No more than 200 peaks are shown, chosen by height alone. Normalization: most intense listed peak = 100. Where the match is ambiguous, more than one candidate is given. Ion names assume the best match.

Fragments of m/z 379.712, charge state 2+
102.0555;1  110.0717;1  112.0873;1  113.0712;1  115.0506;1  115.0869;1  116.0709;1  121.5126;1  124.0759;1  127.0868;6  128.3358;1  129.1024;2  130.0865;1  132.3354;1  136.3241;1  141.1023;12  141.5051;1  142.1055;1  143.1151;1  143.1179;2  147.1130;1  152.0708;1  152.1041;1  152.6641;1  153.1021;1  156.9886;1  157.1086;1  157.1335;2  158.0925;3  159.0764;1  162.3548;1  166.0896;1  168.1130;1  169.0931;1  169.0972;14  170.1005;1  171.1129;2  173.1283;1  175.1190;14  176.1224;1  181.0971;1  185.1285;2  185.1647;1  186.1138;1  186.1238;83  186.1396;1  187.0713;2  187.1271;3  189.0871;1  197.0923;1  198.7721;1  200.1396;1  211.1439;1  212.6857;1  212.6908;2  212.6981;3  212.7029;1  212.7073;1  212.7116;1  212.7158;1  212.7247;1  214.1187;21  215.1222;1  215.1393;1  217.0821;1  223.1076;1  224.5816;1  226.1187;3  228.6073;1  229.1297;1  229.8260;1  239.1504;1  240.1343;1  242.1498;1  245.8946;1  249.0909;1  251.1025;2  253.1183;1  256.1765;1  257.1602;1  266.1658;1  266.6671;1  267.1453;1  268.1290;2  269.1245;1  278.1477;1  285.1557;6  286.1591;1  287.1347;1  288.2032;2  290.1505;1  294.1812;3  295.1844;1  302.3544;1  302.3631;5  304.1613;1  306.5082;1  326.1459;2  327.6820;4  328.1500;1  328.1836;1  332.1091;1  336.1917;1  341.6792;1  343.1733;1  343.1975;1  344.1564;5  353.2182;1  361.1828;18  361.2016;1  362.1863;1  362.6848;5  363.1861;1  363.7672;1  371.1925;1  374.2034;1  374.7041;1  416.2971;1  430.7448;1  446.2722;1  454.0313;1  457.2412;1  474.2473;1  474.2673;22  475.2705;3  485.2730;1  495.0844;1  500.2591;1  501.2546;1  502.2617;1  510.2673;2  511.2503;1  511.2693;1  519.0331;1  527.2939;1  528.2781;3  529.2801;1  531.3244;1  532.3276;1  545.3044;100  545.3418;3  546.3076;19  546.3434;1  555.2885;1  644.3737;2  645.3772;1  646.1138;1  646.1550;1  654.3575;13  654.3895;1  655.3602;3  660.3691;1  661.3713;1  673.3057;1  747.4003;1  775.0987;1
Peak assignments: 102.06 [immonium E] | 112.09 [immonium R-NH3] | 143.12 [internal VA-CO] | 157.11 [y_1-H2O] | 157.13 [internal AL-CO] | 158.09 [y_1-NH3] | 159.08 [internal GE-CO] | 171.11 [internal VA] | 175.12 [y_1] | 176.12 [y_1 M+1] | 185.13 [internal AL] | 186.12 [a_2] | 187.07 [internal GE] | 187.13 [a_2 M+1] | 197.09 [b_2-NH3] | 214.12 [b_2] | 215.12 [b_2 M+1] | 242.15 [internal ALG] | 257.16 [a_3] | 267.15 [b_3-H2O] | 268.13 [b_3-NH3] | 285.16 [b_3] | 286.16 [b_3 M+1] | 287.13 [y_2-NH3] | 304.16 [y_2] | 343.17 [y_3-H2O] | 344.16 [y_3-NH3] | 361.18 [y_3] | 362.19 [y_3 M+1] | 363.19 [y_3 M+2] | 371.19 [internal ALGE] | 457.24 [y_4-NH3] | 474.27 [y_4] | 475.27 [y_4 M+1] | 527.29 [y_5-H2O] | 528.28 [y_5-NH3] | 529.28 [y_5-NH3 M+1] | 545.30 [y_5] | 546.31 [y_5 M+1] | 644.37 [y_6] | 645.38 [y_6 M+1]
Interpretation: NVALGER, 99%
Chemical formula: C31H55N11O11
Intensity explained: 72%
Cleavages seen: 6 of 6
Protein: Peptidoglycan-associated lipoprotein (pal, P26493)
Residues: 117-123
Species: Legionella pneumophila
Measured neutral mass: 757.409 Da
Residues whose order the peaks leave open: none

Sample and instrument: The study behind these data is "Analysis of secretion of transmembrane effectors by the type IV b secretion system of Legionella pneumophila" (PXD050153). The sample comes from Legionella pneumophila. The study asks how transmembrane-domain effectors of Legionella pneumophila are secreted by the type IVb (Dot/Icm) secretion system. Bacterial crude membranes were separated on a sucrose density gradient into 12 fractions, and fractions were analysed by in-gel digestion and LC-MS/MS to profile effector localisation. Some inner membrane samples were urea-extracted before analysis. The digest was prepared with trypsin. Measured on Q Exactive (HCD).